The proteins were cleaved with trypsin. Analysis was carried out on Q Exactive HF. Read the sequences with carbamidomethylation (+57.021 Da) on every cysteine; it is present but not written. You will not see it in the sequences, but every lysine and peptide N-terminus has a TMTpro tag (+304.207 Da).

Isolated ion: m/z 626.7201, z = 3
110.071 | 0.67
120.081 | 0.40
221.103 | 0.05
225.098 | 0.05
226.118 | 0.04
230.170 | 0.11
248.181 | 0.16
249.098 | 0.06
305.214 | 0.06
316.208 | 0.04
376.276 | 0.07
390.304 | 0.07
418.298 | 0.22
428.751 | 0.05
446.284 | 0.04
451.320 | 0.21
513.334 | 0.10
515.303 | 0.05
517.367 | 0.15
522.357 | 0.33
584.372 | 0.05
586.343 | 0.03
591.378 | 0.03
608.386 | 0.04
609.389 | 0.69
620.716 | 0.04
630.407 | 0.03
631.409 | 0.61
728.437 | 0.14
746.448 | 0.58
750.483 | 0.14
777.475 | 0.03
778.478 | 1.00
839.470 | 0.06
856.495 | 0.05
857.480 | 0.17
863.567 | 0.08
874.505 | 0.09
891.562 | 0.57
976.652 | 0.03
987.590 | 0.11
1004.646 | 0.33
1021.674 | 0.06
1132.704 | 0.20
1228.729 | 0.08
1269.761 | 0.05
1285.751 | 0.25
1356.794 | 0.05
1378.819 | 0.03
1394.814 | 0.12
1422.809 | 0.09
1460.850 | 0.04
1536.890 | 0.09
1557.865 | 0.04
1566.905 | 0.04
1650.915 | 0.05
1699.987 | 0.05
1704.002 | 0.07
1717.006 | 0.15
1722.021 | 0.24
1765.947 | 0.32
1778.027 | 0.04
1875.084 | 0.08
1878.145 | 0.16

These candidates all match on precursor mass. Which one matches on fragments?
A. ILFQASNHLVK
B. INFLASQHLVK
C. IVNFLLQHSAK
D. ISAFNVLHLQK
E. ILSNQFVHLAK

Selected: C, IVNFLLQHSAK. Matched b and y ions per candidate: 3 for A, 3 for B, 16 for C, 3 for D and 5 for E.

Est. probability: 99%
Peaks accounted for:
m/z 110.07: imm. H
m/z 120.08: imm. F
m/z 225.10: HS internal
m/z 305.21: cleaved tag
m/z 390.30: a1
m/z 418.30: b1
m/z 428.75: y5-H2O++
m/z 451.32: y1
m/z 517.37: b2
m/z 522.36: y2
m/z 591.38: y3-H2O
m/z 609.39: y3
m/z 620.72: parent-H2O+++
m/z 631.41: b3
m/z 728.44: y4-H2O
m/z 746.45: y4
m/z 750.48: a4
m/z 778.48: b4
m/z 856.50: y5-H2O
m/z 857.48: y5-NH3
m/z 863.57: a5
m/z 874.51: y5
m/z 891.56: b5
m/z 976.65: a6
m/z 987.59: y6
m/z 1004.65: b6
m/z 1132.70: b7
m/z 1269.76: b8
m/z 1356.79: b9
m/z 1460.85: y10
m/z 1878.15: parent